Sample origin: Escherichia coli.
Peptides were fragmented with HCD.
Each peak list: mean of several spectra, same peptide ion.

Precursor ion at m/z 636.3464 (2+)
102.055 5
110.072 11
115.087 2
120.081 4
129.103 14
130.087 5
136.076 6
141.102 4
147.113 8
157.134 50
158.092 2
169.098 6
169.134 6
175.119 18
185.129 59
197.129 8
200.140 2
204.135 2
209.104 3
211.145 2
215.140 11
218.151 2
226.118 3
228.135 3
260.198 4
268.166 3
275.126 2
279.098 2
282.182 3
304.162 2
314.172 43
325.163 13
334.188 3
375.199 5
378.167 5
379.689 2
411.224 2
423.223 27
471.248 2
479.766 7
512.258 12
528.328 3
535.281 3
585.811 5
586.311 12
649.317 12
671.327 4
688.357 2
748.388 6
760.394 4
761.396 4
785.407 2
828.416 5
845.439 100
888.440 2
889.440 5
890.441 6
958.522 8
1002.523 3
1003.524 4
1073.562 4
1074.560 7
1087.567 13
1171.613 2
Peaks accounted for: y1 +R at 175.119, y2 +E at 304.162, y3 +A at 375.199, y4 +H at 512.258, y5 +H at 649.317, y5++ at 325.163, y6 +V at 748.388, y7 +P at 845.439, y7++ at 423.223, y8 +I at 958.522, y8++ at 479.766, y9 +E at 1087.567, b2 +AI at 185.129, b3 +E at 314.172, y1-NH3 at 158.092, y7-NH3 at 828.416, y8-NH3++ at 471.248, y9-H2O++ at 535.281, a2 at 157.134, int(PV-CO) at 169.134, int(PV) at 197.129, int(HA) at 209.104, int(IP) at 211.145, int(HH) at 275.126, int(PVH) at 334.188, int(PVHHAE) at 671.327, Imm-E at 102.055, Imm-H at 110.072
Possible peptides: {"AIEIPVHHAER": 0.99}
Share of listed intensity explained: 73% | Cleavages seen: 9 of 10 | Source protein: Undecaprenyl-phosphate 4-deoxy-4-formamido-L-arabinose transferase (arnC, P77757) | Location: 195-205